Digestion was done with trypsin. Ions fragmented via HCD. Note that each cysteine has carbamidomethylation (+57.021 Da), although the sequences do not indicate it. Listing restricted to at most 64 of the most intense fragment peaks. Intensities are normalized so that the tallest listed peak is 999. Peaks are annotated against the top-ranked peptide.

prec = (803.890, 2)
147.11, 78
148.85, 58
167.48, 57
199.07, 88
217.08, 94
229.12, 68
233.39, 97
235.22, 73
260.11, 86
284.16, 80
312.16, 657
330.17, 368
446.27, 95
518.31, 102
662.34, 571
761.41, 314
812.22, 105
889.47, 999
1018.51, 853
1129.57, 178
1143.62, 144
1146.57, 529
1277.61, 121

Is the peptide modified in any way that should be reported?
Negative.

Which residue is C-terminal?
R (arginine).

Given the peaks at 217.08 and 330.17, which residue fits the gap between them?
Peak-to-peak difference 113.09; matches leucine or isoleucine (L/I), residue mass 113.08.

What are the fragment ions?
446.27 = y4, 662.34 = y6 +SE, 761.41 = y7 +V, 889.47 = y9 +GA, 1018.51 = y10 +E, 1146.57 = y11 +Q, 1277.61 = y12 +M, 217.08 = b2 +DT, 330.17 = b3 +L, 199.07 = b2-H2O, 312.16 = b3-H2O, 260.11 = MQ internal

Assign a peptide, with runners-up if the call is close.
1. DTLMQEGAVSETVAR (confidence 0.99)

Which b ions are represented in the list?
b2 and b3.

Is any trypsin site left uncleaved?
None were missed.